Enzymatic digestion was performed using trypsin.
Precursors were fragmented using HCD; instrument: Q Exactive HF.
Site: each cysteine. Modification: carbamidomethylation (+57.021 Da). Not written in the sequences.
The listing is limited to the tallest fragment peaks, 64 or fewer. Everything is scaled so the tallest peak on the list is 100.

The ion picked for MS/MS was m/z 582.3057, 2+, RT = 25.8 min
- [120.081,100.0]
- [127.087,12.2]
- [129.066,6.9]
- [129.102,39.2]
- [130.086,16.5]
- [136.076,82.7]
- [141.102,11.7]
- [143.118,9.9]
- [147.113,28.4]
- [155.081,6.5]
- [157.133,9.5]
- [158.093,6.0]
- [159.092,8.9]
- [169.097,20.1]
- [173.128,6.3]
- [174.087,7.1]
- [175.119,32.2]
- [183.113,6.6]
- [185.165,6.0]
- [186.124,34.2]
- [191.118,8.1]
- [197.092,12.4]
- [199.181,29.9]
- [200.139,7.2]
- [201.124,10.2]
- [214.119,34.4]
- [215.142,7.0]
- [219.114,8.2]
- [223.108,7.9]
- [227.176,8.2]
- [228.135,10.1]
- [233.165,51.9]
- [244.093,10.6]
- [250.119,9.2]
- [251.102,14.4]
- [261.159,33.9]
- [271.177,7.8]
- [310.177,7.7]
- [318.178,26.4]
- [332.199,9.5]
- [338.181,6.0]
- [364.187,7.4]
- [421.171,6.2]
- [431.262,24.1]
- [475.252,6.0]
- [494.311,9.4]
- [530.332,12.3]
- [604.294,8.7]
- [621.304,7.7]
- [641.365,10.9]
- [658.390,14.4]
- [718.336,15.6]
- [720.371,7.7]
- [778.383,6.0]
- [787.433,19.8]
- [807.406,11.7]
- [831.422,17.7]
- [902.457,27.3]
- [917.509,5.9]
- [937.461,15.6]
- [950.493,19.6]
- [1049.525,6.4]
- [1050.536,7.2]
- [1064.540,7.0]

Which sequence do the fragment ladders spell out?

For the precursor at m/z 582.3057 in charge state 2+, the neutral mass is 1162.597 Da.

The y series goes from the C-terminus, and its starting value is water plus a proton (19.018):
y1 147.113: +128.095 = K
y? 261.159: +114.046 = perhaps N, or G + G
y? 318.178: +57.019 = G
y? 431.262: +113.084 = L/I
y? 530.332: +99.070 = V
y? 658.390: +128.058 = Q
y? 787.433: +129.043 = E
y? 950.493: +163.060 = Y
y? 1064.540: +114.047 = N
Remaining mass between the last y ion and MH+: 99.06 = V

From these steps alone: VNYEQVLG<gap 114.046>K. Any L could be I.

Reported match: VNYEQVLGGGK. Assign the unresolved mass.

114.046 = GG (calculated 114.043)
The peptide's calculated mass is 1162.598 Da.

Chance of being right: 0.99
Labelled peaks:
136.08,imm(Y)
129.10,y1-H2O
214.12,b2
186.12,a2
261.16,y3
147.11,y1
318.18,y4
431.26,y5
787.43,y8
950.49,y9
130.09,y1-NH3
658.39,y7
197.09,b2-NH3
530.33,y6
641.37,y7-NH3
228.14,internal LGG
1064.54,y10
421.17,internal YEQ